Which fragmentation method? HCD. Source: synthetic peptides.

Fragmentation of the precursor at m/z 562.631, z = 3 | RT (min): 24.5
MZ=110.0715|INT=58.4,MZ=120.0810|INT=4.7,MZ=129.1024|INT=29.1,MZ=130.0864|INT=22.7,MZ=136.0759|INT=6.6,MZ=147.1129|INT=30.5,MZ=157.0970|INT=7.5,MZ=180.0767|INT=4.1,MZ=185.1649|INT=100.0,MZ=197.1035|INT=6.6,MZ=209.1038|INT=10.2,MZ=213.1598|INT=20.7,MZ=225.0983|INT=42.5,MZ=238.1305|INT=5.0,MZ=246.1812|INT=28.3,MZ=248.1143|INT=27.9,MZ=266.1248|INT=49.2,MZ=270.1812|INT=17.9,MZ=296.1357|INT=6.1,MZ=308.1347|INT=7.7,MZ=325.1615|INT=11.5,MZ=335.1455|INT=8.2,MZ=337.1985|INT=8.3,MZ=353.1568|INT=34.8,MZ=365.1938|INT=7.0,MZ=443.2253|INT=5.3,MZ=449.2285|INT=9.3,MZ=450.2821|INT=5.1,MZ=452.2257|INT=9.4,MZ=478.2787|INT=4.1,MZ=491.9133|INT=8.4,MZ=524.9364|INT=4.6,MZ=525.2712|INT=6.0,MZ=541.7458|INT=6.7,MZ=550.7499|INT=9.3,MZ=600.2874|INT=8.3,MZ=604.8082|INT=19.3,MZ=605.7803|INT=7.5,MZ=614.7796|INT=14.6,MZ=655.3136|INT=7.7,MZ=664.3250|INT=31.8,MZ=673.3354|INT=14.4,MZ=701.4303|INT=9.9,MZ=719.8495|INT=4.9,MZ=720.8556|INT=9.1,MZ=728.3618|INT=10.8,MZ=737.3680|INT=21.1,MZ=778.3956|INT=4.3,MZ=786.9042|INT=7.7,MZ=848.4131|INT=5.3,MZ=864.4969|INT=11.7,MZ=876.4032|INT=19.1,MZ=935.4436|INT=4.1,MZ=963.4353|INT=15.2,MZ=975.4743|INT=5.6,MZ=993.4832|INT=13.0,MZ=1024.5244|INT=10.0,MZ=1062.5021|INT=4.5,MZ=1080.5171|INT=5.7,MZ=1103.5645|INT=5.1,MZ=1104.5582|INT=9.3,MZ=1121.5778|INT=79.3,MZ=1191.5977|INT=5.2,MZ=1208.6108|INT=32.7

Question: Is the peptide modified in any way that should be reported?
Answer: Yes, it is modified: carbamidomethylation on C8.

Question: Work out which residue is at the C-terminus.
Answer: Lysine, i.e. K.

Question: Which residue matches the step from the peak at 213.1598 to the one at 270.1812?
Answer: It works out to 57.0214, which fits glycine (G) (residue mass 57.0215).

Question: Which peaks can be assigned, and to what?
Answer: 110.0715 = Imm-H; 129.1024 = y1-H2O; 130.0864 = y1-NH3; 136.0759 = Imm-Y; 147.1129 = y1; 157.0970 = int VG; 185.1649 = a2; 197.1035 = int HS-CO; 209.1038 = int AH; 213.1598 = b2; 225.0983 = int HS; 246.1812 = y2; 266.1248 = int GAH; 270.1812 = b3; 296.1357 = int AHS; 353.1568 = int GAHS; 365.1938 = int VGAH; 450.2821 = a5; 478.2787 = b5; 491.9133 = y13^3+; 524.9364 = y14^3+; 525.2712 = y14^3+ iso1; 604.8082 = y10^2+; 673.3354 = y11^2+; 701.4303 = y6; 720.8556 = b13^2+; 728.3618 = y13-H2O^2+; 737.3680 = y13^2+; 778.3956 = y14-NH3^2+; 786.9042 = y14^2+; 864.4969 = y7; 1024.5244 = y8; 1103.5645 = y9-H2O; 1104.5582 = y9-NH3; 1121.5778 = y9; 1208.6108 = y10

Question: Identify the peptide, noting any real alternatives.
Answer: LVGAHSPC(+57.02)YGRLEVK (0.99)